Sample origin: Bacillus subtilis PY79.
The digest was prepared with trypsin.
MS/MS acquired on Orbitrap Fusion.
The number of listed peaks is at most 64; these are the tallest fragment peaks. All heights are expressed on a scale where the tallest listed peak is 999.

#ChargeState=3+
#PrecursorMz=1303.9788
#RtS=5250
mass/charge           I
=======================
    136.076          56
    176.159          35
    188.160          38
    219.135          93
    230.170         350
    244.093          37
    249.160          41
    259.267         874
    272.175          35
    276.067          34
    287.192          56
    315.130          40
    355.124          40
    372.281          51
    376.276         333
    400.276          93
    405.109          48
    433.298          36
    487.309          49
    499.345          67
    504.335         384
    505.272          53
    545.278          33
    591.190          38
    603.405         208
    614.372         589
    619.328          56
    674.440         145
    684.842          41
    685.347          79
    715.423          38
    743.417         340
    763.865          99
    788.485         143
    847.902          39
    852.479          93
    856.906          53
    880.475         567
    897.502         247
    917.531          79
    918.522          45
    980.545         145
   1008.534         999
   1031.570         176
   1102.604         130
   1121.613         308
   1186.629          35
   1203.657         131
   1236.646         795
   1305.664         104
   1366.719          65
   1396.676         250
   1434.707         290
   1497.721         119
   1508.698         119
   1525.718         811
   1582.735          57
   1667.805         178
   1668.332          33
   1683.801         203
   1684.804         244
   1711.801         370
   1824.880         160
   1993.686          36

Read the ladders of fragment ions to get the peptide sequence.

A neutral mass of 3908.915 Da follows from the precursor at m/z 1303.9788 with charge 3+.

y ions: C-terminus first, starting mass water plus a proton (19.018):
y1 376.276: +357.258 = K(+229.16)
y2 504.335: +128.059 = Q
y3 603.405: +99.070 = V
y4 674.440: +71.035 = A
y5 788.485: +114.045 = N
y6 917.531: +129.046 = E
y7 1031.570: +114.039 = N
y8 1102.604: +71.034 = A
y9 1203.657: +101.053 = T
y10 1366.719: +163.062 = Y
Between the last y ion and the whole peptide (MH+): 2543.20 = a stretch of undetermined residues

b series, read from the N-terminus, starting from a proton (1.007):
b1 287.192: +286.185 = G with the terminal +229.16
b2 400.276: +113.084 = L/I
b3 499.345: +99.069 = V
b4 614.372: +115.027 = D
b5 743.417: +129.045 = E
b6 880.475: +137.058 = H
b7 1008.534: +128.059 = Q
b8 1121.613: +113.079 = L/I
b9 1236.646: +115.033 = D
b10 1396.676: +160.030 = C(+57.02)
b11 1525.718: +129.042 = E
b12 1711.801: +186.083 = W
b13 1824.880: +113.079 = L/I

Joining the ladders at b 1824.880 and y 1366.719: 719.33 = a stretch of undetermined residues

These singly charged ions give only part of the sequence: [+229.1629]-GLVDEHQLDC[+57.0215]EWL[gap 719.33]YTANENAVQK[+229.1629]. Any L could be I.

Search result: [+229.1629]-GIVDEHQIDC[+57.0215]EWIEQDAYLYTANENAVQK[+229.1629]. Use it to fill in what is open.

The gap of 719.33 is EQDAYL, calculated 719.313.
Peptide mass: 3908.893 Da (calculated).

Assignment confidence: 0.90
Identified fragments: 136.076 imm(Y) | 230.170 whole tag | 244.093 int. QD | 276.067 int. DC[+57.0215] | 287.192 b1 | 315.130 int. QDA | 372.281 a2 | 376.276 y1 | 400.276 b2 | 405.109 int. DC[+57.0215]E | 487.309 y2-NH3 | 499.345 b3 | 504.335 y2 | 591.190 int. DC[+57.0215]EW | 603.405 y3 | 614.372 b4 | 674.440 y4 | 715.423 a5 | 743.417 b5 | 788.485 y5 | 852.479 a6 | 880.475 b6 | 917.531 y6 | 1008.534 b7 | 1031.570 y7 | 1102.604 y8 | 1121.613 b8 | 1186.629 y9-NH3 | 1203.657 y9 | 1236.646 b9 | 1366.719 y10 | 1396.676 b10 | 1497.721 a11 | 1508.698 b11-NH3 | 1525.718 b11 | 1683.801 a12 | 1684.804 a12 M+1 | 1711.801 b12 | 1824.880 b13